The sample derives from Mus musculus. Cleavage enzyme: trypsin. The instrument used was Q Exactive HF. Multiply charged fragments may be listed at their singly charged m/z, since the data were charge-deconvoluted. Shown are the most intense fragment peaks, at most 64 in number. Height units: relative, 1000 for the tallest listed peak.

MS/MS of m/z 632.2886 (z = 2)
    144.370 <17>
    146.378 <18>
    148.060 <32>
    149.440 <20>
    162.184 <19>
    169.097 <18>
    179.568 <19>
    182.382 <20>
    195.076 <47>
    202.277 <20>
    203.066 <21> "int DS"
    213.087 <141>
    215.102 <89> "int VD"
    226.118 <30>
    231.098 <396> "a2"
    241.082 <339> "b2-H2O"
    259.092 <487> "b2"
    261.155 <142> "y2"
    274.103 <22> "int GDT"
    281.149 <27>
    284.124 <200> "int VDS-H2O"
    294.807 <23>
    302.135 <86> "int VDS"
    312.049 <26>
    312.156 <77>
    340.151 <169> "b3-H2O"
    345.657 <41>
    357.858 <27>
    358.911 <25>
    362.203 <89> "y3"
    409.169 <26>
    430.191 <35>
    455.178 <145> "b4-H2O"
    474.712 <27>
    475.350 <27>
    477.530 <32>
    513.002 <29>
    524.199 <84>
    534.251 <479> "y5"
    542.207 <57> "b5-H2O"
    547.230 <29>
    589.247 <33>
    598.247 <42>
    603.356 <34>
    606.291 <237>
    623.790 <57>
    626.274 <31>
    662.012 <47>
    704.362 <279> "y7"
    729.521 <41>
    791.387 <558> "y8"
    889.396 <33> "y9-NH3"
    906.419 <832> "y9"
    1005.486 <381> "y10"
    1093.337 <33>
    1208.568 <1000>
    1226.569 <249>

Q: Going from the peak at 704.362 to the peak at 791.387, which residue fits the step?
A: The spacing comes out at 87.025. That corresponds to serine (S), residue mass 87.032.

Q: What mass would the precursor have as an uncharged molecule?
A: By the relation M = (m/z − 1.00728) × 2, M is 1262.563 Da.

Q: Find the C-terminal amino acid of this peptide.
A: The residue is lysine (K).

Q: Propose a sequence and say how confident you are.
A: EEVDSVAGDTNK
Confidence: 99%
Other possibilities: -

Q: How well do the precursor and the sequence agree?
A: theoretical_mz=632.2886; error=0.0 ppm.

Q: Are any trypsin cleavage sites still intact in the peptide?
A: No missed sites.

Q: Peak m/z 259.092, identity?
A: What appears at m/z 259.092 is b2, namely the first 2 residues (EE), charge 1+.